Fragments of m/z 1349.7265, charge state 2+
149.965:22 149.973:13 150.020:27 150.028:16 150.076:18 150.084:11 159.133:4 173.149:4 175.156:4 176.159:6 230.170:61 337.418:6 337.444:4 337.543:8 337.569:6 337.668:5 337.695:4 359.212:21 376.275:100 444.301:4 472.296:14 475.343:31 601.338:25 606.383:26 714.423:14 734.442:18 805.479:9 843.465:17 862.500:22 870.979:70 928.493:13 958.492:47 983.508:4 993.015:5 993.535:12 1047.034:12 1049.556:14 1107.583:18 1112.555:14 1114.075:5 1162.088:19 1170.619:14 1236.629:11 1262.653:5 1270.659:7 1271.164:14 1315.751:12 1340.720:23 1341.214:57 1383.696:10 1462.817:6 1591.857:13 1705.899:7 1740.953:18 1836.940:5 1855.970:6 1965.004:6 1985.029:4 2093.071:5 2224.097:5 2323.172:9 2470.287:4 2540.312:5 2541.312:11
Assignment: (tmt)-EIELEDK(tmt)FENMGAQMVK(tmt)
ID confidence: confident
Other candidates: none found
Modified residues: a TMT 6/10/11-plex tag on the N-terminus, a TMT 6/10/11-plex tag on K7 and a TMT 6/10/11-plex tag on K17
Calculated monoisotopic mass: 2697.4326 Da
Matched intensity: 79%
Bond coverage: 16 of 16
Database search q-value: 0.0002
Source protein: Chaperonin GroEL (groL, A0A6P1ZMB9)
Protein positions: 58-74
Measured neutral mass: 2697.438 Da
Residues the ladder does not order: none
Peak identities:
y1: 376.275
y11++: 870.979
whole tag: 230.170
p-NH3++: 1341.214
b6: 958.492
y2: 475.343
y3: 606.383
b3: 601.338
p-H2O++: 1340.720
y6: 862.500
b1: 359.212
b16++: 1162.088
y11: 1740.953
y8: 1107.583
y4: 734.442
b5: 843.465
b4: 714.423
y16++: 1170.619
y14++: 1049.556
b15++: 1112.555
b2: 472.296
b9: 1591.857
y12++: 928.493
b7: 1315.751
y7: 993.535
b14++: 1047.034
y9: 1236.629
y10: 1383.696
b16: 2323.172
y5: 805.479
b10: 1705.899
b8: 1462.817
y12: 1855.970
b13: 1965.004
y13++: 993.015
y15++: 1114.075
b14: 2093.071
b11: 1836.940
b15: 2224.097
a2: 444.301
y13: 1985.029

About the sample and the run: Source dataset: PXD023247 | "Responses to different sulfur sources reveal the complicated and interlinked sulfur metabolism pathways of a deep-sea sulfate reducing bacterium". Sample: Oceanidesulfovibrio marinus. Sample conditions: run type: fraction series; strain: CS1; material: cells. The sample was digested using trypsin. Fragmentation: HCD; instrument: Q Exactive Plus.